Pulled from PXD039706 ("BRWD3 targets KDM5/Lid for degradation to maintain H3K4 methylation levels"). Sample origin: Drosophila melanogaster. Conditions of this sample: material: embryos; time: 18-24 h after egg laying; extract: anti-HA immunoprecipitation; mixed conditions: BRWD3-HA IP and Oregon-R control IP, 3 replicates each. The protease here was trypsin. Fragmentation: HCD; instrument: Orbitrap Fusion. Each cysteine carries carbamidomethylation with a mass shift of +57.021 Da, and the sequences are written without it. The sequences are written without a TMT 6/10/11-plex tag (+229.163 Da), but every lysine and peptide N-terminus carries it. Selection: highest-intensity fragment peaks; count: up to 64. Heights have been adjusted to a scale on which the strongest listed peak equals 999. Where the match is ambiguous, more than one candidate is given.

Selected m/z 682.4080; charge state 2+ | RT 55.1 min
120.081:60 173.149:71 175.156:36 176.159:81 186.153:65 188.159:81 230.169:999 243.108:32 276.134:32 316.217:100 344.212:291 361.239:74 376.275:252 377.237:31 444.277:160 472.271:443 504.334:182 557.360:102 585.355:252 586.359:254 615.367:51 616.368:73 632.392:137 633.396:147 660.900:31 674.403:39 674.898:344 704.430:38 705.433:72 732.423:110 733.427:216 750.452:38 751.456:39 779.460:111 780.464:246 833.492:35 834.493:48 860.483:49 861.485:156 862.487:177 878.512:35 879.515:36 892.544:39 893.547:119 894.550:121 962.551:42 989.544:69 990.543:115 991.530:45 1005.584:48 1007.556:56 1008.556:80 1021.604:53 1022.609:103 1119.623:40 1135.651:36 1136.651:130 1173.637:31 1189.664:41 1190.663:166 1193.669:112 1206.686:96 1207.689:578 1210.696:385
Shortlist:
- NQLFQQK | 99%
PTMs: only the fixed ones
Elemental formula: C56[13C]8H104N14[15N]2O16
Theoretical neutral mass: 1362.8025 Da
Precursor mass error: -0.8 ppm
Intensity explained: 41%
Bond coverage: 6 of 6
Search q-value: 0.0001
Precursor neutral mass: 1362.801 Da
Order not fixed by the main ion series: none
Assigned peaks: Imm-F 120.081, whole tag 230.169, a1+ 316.217, b1+ 344.212, y1+ 376.275, a2+ 444.277, b2+ 472.271, y2+ 504.334, a3+ 557.360, b3+ 585.355, y3-NH3+ 615.367, y3+ 632.392, a4+ 704.430, b4+ 732.423, y4+ 779.460, b5+ 860.483, y5+ 892.544